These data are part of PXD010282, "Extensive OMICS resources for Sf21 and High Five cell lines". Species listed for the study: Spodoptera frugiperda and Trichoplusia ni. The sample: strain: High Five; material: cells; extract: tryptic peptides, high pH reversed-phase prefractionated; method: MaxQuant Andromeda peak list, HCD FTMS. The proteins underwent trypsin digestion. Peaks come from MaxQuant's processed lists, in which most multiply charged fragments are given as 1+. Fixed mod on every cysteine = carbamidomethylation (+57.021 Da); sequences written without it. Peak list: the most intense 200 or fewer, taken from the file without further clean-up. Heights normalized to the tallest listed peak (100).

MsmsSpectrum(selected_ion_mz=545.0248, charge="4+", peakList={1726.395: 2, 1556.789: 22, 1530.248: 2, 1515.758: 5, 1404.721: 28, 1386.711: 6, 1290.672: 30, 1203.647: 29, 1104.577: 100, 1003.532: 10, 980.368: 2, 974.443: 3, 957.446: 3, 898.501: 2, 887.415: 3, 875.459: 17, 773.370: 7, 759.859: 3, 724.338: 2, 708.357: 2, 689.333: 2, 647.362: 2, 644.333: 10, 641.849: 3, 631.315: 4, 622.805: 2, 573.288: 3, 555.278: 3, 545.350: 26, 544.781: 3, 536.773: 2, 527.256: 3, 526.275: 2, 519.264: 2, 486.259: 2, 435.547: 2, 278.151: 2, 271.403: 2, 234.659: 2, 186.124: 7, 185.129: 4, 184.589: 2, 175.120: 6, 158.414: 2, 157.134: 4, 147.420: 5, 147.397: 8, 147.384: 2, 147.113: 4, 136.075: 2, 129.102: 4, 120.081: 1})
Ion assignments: y1 +R = 175.120, y8 = 1003.532, y9 +T = 1104.577, y10 +V = 1203.647, y11 +S = 1290.672, y12 +N = 1404.721, b4 = 486.259, b5 +S = 573.288, b6 +A = 644.333, b7 +E = 773.370, b8 +N = 887.415, b9 +S = 974.443, y5-NH3 = 631.315, y12-H2O = 1386.711, y13-H2O = 1515.758, b5-H2O = 555.278
Proposed peptide: KLDESAENSVTQQVESTRR [firm]
Modifications: none | Elemental formula: C87H149N29O36 | Calculated monoisotopic mass: 2176.0720 Da | Precursor error: -0.9 ppm | Taxon: Trichoplusia ni | Residues whose order the peaks leave open: K1-E4, Q12-R18